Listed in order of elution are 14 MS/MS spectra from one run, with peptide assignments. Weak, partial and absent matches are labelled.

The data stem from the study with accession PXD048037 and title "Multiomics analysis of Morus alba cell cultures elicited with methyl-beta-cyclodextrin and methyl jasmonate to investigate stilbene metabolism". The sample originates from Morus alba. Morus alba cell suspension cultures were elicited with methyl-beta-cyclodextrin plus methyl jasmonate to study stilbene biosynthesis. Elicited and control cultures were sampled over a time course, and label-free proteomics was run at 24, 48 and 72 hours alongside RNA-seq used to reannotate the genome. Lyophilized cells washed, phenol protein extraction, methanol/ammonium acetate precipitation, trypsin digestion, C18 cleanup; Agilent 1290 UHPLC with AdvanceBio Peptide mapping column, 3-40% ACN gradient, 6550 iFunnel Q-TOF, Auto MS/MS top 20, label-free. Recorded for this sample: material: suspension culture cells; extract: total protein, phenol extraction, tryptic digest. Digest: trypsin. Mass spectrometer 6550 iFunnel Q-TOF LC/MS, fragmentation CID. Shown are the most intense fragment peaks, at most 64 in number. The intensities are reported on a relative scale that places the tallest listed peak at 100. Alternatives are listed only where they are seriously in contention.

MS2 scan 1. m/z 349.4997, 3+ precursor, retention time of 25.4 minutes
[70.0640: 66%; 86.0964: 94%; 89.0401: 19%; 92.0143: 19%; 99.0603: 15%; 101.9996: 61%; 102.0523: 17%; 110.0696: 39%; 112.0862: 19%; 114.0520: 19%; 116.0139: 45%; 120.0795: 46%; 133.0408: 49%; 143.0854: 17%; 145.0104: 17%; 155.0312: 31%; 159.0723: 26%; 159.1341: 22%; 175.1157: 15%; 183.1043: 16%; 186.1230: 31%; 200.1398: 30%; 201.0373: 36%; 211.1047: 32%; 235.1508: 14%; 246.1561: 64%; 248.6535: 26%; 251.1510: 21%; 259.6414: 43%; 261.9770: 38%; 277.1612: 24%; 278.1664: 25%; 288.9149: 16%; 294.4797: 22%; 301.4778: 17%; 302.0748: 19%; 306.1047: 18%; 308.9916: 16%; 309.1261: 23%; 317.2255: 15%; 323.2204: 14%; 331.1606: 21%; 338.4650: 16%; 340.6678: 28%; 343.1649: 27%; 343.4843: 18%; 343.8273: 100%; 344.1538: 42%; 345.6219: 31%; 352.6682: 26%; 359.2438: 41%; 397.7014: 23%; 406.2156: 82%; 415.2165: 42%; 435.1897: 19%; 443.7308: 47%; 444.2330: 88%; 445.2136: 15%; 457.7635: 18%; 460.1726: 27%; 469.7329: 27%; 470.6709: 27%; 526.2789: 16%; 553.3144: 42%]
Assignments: 86.0964 (L/I immonium), 110.0696 (H immonium), 112.0862 (R-NH3 immonium), 120.0795 (F immonium), 133.0408 (a1+), 175.1157 (y1+), 246.1561 (y2+), 248.6535 (y4++), 277.1612 (y5++), 343.8273 (precursor-NH3+++), 359.2438 (y3+), 406.2156 (y7-H2O++), 415.2165 (y7++), 443.7308 (y8++), 553.3144 (y5+)
Candidates, best first:
* C[Carbamidomethyl]GEFGHLAR (99%)

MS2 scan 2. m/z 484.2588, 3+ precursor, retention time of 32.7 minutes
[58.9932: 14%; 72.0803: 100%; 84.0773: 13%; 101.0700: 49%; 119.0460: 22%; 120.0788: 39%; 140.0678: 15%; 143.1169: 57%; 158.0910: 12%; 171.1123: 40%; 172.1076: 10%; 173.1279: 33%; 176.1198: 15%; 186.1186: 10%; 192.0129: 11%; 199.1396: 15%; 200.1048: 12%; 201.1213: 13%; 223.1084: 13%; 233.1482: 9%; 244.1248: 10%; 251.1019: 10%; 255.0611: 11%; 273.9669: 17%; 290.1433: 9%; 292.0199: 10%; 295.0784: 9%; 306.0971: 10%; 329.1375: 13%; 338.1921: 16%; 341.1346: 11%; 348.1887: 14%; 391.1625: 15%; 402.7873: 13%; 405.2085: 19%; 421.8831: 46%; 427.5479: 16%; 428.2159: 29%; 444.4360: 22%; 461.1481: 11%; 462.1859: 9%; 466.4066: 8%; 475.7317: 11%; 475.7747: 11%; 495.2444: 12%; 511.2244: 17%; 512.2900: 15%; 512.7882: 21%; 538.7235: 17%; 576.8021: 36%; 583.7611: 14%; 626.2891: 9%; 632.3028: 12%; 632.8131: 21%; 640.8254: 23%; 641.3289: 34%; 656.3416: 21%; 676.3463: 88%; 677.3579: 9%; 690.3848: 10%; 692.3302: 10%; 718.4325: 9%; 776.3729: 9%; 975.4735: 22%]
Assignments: 72.0803 (V immonium), 101.0700 (Q immonium), 143.1169 (a2+), 158.0910 (y1-NH3+), 171.1123 (b2+), 290.1433 (y2+), 405.2085 (y6++), 428.2159 (b4+), 576.8021 (y9++), 632.3028 (y10-NH3++), 640.8254 (y10++), 641.3289 (y10++ isotope), 676.3463 (y11++)
Candidates, best first:
* VAQETILYKDDR (95%)

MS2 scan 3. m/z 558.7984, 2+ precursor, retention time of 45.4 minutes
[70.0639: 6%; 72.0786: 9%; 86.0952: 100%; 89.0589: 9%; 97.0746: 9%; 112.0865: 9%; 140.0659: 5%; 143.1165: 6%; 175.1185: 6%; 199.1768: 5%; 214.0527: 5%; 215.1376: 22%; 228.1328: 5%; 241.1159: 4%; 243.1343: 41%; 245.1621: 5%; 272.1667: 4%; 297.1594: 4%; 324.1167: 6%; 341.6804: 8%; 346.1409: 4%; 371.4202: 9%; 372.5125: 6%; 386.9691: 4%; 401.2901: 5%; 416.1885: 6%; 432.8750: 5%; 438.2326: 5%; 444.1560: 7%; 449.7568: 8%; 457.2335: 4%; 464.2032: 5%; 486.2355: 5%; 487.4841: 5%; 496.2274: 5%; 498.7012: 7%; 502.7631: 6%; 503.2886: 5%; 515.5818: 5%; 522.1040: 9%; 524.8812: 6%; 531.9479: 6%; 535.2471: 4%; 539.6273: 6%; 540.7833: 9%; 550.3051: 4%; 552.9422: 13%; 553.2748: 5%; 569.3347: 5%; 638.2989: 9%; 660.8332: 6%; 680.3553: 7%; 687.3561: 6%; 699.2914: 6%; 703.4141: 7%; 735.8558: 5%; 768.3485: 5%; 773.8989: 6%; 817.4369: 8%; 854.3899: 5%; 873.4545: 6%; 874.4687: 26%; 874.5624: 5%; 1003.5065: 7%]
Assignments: 72.0786 (V immonium), 86.0952 (L/I immonium), 112.0865 (R-NH3 immonium), 175.1185 (y1+), 215.1376 (a2+), 243.1343 (b2+), 401.2901 (y3+), 817.4369 (y7+), 874.4687 (y8+), 1003.5065 (y9+)
Candidates, best first:
* IEGDDSVLLR (99%)

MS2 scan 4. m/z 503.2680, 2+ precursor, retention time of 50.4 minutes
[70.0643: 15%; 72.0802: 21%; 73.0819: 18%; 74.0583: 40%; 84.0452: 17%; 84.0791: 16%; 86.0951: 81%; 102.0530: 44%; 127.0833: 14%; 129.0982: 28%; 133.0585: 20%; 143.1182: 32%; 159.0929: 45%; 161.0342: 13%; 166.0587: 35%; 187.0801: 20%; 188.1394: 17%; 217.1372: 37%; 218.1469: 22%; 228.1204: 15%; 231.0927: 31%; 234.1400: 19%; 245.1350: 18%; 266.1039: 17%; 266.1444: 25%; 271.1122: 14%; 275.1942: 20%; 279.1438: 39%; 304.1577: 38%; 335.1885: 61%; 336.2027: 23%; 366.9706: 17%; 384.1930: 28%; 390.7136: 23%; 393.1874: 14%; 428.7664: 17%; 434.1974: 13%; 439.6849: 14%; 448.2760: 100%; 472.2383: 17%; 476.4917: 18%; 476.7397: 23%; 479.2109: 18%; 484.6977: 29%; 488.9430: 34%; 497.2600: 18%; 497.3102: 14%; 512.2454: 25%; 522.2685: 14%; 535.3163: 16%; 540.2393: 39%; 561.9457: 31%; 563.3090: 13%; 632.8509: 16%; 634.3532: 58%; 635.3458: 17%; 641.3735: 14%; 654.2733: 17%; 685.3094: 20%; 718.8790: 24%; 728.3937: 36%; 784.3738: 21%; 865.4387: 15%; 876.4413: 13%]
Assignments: 84.0452 (E-H2O immonium), 86.0951 (L/I immonium), 102.0530 (a1+), 159.0929 (W immonium), 335.1885 (y3+), 448.2760 (y4+), 540.2393 (b4-H2O+), 634.3532 (y5+)
Candidates, best first:
* EELWITSK (90%)

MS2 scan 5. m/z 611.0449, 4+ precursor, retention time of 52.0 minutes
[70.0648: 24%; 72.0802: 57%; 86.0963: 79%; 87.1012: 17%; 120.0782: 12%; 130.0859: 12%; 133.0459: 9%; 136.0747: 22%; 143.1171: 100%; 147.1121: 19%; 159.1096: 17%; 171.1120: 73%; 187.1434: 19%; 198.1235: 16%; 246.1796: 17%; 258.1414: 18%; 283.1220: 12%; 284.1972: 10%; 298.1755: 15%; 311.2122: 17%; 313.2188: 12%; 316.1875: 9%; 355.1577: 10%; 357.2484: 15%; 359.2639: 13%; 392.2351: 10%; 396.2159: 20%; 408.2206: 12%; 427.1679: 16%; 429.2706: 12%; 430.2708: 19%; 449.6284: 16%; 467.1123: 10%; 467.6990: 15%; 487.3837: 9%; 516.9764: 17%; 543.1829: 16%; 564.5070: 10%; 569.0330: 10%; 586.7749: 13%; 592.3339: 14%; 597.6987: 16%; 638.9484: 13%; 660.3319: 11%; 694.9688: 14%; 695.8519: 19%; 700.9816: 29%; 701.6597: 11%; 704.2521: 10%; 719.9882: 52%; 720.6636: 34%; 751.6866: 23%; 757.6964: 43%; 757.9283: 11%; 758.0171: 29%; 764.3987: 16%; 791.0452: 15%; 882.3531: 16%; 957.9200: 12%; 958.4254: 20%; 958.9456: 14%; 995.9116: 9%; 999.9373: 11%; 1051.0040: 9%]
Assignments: 72.0802 (V immonium), 86.0963 (L/I immonium), 87.1012 (L/I immonium isotope), 130.0859 (y1-NH3+), 136.0747 (Y immonium), 143.1171 (a2+), 147.1121 (y1+), 171.1120 (b2+), 246.1796 (y2+), 258.1414 (int LGS), 284.1972 (b3+), 359.2639 (y3+), 638.9484 (y16+++), 694.9688 (b19+++), 700.9816 (y18+++), 719.9882 (y19+++), 957.9200 (y16++), 958.4254 (y16++ isotope)
Candidates, best first:
* AVLGSVSDYC[Carbamidomethyl]AHHAHC[Carbamidomethyl]SVMIVK (90%)

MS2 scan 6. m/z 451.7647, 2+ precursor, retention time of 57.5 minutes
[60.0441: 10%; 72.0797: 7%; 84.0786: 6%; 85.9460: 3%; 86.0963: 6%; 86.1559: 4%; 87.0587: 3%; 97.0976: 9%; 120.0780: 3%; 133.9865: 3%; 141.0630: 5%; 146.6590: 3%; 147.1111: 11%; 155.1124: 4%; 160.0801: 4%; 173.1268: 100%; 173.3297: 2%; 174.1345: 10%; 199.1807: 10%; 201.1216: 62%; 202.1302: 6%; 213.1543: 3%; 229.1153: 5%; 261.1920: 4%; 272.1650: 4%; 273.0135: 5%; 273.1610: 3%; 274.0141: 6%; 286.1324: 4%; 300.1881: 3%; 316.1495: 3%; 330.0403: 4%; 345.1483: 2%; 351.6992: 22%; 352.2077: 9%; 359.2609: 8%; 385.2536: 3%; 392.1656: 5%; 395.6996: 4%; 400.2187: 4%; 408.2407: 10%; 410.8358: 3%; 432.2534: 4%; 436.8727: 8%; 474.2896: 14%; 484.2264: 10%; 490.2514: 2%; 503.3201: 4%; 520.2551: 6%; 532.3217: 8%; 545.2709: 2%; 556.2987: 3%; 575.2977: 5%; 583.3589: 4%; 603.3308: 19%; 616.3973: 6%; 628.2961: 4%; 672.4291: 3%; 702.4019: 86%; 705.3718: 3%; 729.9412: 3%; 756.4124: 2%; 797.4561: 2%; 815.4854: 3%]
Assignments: 60.0441 (a1+), 72.0797 (V immonium), 84.0786 (K-NH3 immonium), 86.0963 (L/I immonium), 147.1111 (y1+), 173.1268 (a2+), 201.1216 (b2+), 229.1153 (int VE), 300.1881 (b3+), 351.6992 (y6++), 359.2609 (y3+), 408.2407 (y7++), 474.2896 (y4+), 603.3308 (y5+), 702.4019 (y6+), 756.4124 (b7+), 797.4561 (y7-H2O+), 815.4854 (y7+)
Candidates, best first:
* SLVEDVLK (98%)

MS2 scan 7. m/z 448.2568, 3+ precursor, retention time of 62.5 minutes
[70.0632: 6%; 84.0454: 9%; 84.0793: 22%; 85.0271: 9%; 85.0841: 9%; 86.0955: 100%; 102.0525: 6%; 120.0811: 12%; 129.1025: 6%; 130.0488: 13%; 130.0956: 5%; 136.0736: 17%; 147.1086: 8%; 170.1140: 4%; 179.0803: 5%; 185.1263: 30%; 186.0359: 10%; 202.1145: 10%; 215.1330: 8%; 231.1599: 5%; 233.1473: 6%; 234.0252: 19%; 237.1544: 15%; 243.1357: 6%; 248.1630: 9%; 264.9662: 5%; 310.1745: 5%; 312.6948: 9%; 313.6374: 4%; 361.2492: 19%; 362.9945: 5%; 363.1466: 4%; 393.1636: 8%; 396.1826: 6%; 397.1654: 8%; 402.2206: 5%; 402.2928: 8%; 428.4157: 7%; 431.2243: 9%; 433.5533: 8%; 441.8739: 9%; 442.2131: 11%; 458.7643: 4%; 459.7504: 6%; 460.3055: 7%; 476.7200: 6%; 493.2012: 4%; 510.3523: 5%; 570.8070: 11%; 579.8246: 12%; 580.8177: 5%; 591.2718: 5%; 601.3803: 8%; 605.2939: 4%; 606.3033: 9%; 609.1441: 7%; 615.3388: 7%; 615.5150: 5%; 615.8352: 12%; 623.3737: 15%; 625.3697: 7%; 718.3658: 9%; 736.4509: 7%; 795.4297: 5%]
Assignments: 84.0454 (E-H2O immonium), 86.0955 (L/I immonium), 185.1263 (b2+), 402.2206 (y6++), 458.7643 (y7++), 570.8070 (y9-H2O++), 579.8246 (y9++), 615.3388 (y10++)
Candidates, best first:
* LAELLEEELKR (85%)

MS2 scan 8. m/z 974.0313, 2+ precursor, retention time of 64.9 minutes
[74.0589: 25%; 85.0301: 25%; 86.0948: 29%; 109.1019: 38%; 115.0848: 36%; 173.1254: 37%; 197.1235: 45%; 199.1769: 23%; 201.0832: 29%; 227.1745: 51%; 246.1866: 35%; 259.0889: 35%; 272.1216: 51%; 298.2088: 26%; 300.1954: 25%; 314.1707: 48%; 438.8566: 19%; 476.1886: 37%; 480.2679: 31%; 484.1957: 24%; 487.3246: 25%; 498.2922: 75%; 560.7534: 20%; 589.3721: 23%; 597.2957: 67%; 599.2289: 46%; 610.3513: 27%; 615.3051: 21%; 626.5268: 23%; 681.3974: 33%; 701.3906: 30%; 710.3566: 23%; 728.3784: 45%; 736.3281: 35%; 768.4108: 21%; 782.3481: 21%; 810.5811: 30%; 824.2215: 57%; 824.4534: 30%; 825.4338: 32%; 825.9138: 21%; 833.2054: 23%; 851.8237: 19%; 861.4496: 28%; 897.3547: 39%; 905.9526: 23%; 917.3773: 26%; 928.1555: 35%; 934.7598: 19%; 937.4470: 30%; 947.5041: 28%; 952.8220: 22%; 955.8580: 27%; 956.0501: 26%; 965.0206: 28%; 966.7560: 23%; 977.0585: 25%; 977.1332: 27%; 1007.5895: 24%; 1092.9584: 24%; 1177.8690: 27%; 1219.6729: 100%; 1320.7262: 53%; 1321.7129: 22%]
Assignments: 74.0589 (T immonium), 86.0948 (L/I immonium), 199.1769 (a2+), 227.1745 (b2+), 272.1216 (int AAE), 298.2088 (b3+), 487.3246 (y4+), 498.2922 (b5+), 610.3513 (y12++), 681.3974 (y6+), 728.3784 (b7+), 825.4338 (b8+), 965.0206 (precursor-H2O++), 1007.5895 (y10+), 1219.6729 (y12+), 1320.7262 (y13+)
Candidates, best first:
* LIAAEETPDGGLVGHLQVK (99%)

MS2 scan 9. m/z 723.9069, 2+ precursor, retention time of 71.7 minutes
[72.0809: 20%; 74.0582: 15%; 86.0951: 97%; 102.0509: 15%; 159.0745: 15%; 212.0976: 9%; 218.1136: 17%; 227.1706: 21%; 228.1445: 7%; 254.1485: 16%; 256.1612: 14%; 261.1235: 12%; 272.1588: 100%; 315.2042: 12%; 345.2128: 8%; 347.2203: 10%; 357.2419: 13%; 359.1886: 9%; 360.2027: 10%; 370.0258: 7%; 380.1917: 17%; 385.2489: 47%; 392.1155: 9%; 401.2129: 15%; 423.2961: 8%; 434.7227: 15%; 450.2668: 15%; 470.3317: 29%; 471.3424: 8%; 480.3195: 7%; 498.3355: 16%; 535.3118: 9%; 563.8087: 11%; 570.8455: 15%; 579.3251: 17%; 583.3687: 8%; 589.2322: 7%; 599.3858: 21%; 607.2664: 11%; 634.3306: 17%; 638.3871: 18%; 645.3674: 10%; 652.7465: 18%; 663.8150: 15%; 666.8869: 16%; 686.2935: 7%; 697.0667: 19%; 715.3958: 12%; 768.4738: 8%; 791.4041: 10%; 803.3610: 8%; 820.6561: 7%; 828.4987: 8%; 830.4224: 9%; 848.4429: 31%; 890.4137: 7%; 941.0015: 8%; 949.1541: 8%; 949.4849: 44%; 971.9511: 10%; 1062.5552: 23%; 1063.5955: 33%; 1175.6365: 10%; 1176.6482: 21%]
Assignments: 72.0809 (V immonium), 86.0951 (L/I immonium), 159.0745 (b2+), 254.1485 (b3-H2O+), 272.1588 (b3+), 359.1886 (int LTGS), 385.2489 (b4+), 470.3317 (a5+), 480.3195 (b5-H2O+), 498.3355 (b5+), 579.3251 (y11-H2O++), 599.3858 (b6+), 638.3871 (b7-H2O+), 715.3958 (precursor-NH3++), 791.4041 (y7+), 830.4224 (y8-H2O+), 848.4429 (y8+), 949.4849 (y9+), 1062.5552 (y10+), 1175.6365 (y11+)
Candidates, best first:
* SALLLTGSLDETVK (90%)

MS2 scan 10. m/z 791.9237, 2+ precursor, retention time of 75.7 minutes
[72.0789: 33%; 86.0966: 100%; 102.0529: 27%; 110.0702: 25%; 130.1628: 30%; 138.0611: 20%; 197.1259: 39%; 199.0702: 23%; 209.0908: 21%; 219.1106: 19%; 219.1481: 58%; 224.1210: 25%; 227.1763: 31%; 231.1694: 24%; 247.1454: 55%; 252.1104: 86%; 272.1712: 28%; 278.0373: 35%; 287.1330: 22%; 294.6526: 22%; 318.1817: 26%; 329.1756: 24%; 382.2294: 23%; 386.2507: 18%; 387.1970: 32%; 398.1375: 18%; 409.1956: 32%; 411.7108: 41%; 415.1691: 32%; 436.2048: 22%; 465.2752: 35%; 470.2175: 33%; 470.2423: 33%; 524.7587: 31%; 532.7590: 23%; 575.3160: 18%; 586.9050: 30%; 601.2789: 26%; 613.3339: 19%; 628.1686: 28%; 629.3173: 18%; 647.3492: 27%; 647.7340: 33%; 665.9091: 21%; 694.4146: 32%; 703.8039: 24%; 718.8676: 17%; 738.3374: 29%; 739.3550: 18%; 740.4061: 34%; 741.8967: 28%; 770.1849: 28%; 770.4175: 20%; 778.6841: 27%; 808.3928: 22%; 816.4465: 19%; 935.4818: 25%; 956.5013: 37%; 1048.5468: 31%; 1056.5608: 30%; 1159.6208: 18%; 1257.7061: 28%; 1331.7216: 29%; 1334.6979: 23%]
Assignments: 72.0789 (V immonium), 86.0966 (L/I immonium), 110.0702 (H immonium), 252.1104 (b2+), 272.1712 (y2+), 415.1691 (b3+), 470.2423 (y8-NH3++), 629.3173 (y5+), 740.4061 (b6+), 956.5013 (y8+), 1331.7216 (y11+)
Candidates, best first:
* HNYLVLDVEDIPR (90%)

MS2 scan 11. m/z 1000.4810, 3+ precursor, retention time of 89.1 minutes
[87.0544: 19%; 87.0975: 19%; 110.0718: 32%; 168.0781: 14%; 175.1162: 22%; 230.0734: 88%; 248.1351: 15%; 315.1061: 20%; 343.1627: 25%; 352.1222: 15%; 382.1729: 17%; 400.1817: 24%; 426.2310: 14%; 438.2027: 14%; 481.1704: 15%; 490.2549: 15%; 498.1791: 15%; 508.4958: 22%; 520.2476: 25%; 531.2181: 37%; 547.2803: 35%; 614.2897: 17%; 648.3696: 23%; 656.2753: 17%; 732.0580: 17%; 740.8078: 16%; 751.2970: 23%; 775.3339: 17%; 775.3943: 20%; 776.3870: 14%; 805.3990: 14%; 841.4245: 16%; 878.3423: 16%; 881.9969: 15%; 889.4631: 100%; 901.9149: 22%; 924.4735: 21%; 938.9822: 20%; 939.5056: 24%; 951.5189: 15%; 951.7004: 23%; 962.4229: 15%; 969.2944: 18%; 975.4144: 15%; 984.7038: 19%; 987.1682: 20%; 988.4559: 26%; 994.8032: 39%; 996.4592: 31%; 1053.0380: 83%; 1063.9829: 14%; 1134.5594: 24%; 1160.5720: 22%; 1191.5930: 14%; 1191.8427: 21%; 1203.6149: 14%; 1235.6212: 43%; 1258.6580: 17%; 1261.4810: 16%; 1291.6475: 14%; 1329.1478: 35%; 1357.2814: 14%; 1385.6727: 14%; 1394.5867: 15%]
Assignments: 87.0544 (a1+), 110.0718 (H immonium), 175.1162 (y1+), 230.0734 (b2+), 343.1627 (b3+), 382.1729 (b4-H2O+), 400.1817 (b4+), 490.2549 (y4+), 520.2476 (int PGHEV), 531.2181 (b5+), 547.2803 (y5+), 775.3943 (y7+), 878.3423 (b8-NH3+), 889.4631 (y17++), 938.9822 (y18++), 994.8032 (precursor-NH3+++), 1053.0380 (y20++), 1134.5594 (y21++), 1191.5930 (y22++), 1258.6580 (y12+), 1291.6475 (y24-H2O++), 1329.1478 (y25++), 1385.6727 (y26++)
Candidates, best first:
* NDLGMSNYPMVPGHEVVGEVVEVGSEVR (99%)

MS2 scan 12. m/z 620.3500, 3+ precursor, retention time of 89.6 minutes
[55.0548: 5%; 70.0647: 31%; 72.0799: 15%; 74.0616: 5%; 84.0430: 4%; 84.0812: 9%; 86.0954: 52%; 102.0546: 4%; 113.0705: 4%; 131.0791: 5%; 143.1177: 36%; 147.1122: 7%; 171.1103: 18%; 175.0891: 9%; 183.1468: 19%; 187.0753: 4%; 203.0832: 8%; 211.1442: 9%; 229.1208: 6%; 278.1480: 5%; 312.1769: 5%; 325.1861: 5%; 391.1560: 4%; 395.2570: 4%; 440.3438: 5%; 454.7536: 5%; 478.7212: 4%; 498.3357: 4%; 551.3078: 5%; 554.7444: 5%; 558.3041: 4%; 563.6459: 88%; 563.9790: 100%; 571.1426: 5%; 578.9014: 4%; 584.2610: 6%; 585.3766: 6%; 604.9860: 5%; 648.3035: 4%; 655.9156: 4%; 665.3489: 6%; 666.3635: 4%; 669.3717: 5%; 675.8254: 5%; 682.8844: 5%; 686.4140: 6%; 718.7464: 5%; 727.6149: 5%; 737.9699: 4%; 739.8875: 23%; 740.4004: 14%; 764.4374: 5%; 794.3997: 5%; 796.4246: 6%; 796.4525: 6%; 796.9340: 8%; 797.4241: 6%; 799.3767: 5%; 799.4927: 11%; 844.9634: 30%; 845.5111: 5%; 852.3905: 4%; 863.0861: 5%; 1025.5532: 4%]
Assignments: 70.0647 (P immonium), 84.0430 (E-H2O immonium), 84.0812 (K-NH3 immonium), 86.0954 (L/I immonium), 102.0546 (E immonium), 143.1177 (a2+), 147.1122 (y1+), 171.1103 (b2+), 325.1861 (int PLN), 391.1560 (int NEF), 551.3078 (y4+), 665.3489 (y5+), 682.8844 (y12++), 739.8875 (y13++), 794.3997 (y6+), 796.4246 (y14++), 844.9634 (y15++)
Candidates, best first:
* GLPLNATATLLENEFKK (99%)

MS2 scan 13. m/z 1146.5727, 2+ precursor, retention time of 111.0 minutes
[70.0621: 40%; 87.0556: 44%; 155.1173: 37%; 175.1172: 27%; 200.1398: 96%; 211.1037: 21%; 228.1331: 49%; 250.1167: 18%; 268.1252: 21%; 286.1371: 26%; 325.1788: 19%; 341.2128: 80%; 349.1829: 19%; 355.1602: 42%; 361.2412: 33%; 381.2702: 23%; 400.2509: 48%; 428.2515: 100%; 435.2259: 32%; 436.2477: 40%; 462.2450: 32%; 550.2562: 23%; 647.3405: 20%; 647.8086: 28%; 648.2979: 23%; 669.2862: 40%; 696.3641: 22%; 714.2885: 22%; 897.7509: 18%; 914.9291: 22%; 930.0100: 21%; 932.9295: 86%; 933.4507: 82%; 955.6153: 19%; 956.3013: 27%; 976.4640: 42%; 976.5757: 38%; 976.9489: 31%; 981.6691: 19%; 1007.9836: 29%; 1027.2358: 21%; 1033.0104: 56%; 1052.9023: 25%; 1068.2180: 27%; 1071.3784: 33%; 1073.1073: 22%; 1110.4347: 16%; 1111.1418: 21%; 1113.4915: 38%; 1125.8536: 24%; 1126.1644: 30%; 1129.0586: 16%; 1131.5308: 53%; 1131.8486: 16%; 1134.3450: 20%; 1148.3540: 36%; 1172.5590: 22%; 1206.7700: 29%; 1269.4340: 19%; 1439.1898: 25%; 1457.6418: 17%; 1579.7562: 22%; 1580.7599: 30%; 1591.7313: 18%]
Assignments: 87.0556 (a1+), 175.1172 (y1+), 200.1398 (a2+), 211.1037 (b2-NH3+), 228.1331 (b2+), 286.1371 (int PST), 341.2128 (b3+), 400.2509 (a4+), 428.2515 (b4+), 550.2562 (y4+), 696.3641 (b7-NH3+), 976.4640 (y16++), 1033.0104 (y17++), 1579.7562 (y12+), 1580.7599 (y12+ isotope)
Candidates, best first:
* NILSPSTPFFFNTLYDPYR (45%)
* NLLSPSTPFFFNTLYDPYR (45%)

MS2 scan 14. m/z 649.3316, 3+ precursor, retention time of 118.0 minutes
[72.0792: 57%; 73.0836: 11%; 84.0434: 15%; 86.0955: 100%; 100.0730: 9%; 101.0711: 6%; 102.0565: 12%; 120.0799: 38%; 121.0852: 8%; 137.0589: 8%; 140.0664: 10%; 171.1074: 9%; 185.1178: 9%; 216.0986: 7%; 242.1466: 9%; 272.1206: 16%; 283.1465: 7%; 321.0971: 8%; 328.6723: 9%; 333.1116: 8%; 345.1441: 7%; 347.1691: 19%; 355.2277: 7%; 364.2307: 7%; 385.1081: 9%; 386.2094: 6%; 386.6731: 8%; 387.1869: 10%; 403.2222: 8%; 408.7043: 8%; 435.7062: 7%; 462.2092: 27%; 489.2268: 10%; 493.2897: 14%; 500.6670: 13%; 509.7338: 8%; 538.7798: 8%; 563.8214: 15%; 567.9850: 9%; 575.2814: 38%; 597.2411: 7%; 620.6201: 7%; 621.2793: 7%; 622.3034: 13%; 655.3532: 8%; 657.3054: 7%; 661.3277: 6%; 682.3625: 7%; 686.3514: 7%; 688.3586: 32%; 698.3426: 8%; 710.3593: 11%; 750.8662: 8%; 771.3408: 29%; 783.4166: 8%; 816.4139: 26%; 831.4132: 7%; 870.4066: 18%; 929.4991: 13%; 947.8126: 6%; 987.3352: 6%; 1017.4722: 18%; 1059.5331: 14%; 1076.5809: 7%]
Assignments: 72.0792 (V immonium), 73.0836 (V immonium isotope), 84.0434 (Q-NH3 immonium), 86.0955 (L/I immonium), 101.0711 (Q immonium), 120.0799 (F immonium), 121.0852 (F immonium isotope), 242.1466 (int LQ), 347.1691 (y3+), 408.7043 (y7++), 435.7062 (b8++), 538.7798 (y9++), 575.2814 (y5+), 657.3054 (b6+), 686.3514 (b12++), 688.3586 (y6+), 710.3593 (y12-NH3++), 771.3408 (b7+), 816.4139 (y7+), 870.4066 (b8+), 929.4991 (y8+), 1017.4722 (b9+), 1059.5331 (y9-NH3+), 1076.5809 (y9+)
Candidates, best first:
* AHSDVFNVFLQILDDGR (99%)